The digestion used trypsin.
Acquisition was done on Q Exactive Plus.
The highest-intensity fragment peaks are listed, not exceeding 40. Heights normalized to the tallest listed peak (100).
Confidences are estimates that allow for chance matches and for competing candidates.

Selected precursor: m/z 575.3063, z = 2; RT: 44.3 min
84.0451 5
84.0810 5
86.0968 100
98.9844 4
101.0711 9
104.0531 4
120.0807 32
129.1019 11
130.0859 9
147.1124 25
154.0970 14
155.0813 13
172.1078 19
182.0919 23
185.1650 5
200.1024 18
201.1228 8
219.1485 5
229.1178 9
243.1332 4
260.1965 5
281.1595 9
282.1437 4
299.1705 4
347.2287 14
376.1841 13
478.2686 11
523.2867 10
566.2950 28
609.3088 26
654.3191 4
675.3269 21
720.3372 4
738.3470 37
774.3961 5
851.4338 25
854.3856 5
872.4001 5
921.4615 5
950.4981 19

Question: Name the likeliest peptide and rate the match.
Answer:
1. QAVIEMMSIK - very high

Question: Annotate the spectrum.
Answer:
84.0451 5 imm E-H2O
84.0810 5 imm K-NH3
86.0968 100 imm L/I
98.9844 4 none
101.0711 9 a1
104.0531 4 imm M
120.0807 32 none
129.1019 11 y1-H2O
130.0859 9 y1-NH3
147.1124 25 y1
154.0970 14 none
155.0813 13 none
172.1078 19 a2
182.0919 23 b2-H2O
185.1650 5 none
200.1024 18 b2
201.1228 8 internal-SI
219.1485 5 none
229.1178 9 none
243.1332 4 internal-IE
260.1965 5 y2
281.1595 9 b3-H2O
282.1437 4 b3-NH3
299.1705 4 b3
347.2287 14 y3
376.1841 13 none
478.2686 11 y4
523.2867 10 b5-H2O
566.2950 28 precursor-H2O(2+)
609.3088 26 y5
654.3191 4 none
675.3269 21 none
720.3372 4 y6-H2O
738.3470 37 y6
774.3961 5 none
851.4338 25 y7
854.3856 5 none
872.4001 5 b8-H2O
921.4615 5 none
950.4981 19 y8
Probably mixed in: IDFVGELNDK, charge 2, m/z 575.29; its peaks: 229.1178: b2, 376.1841: b3, 675.3269: y6, 774.3961: b7, 921.4615: y8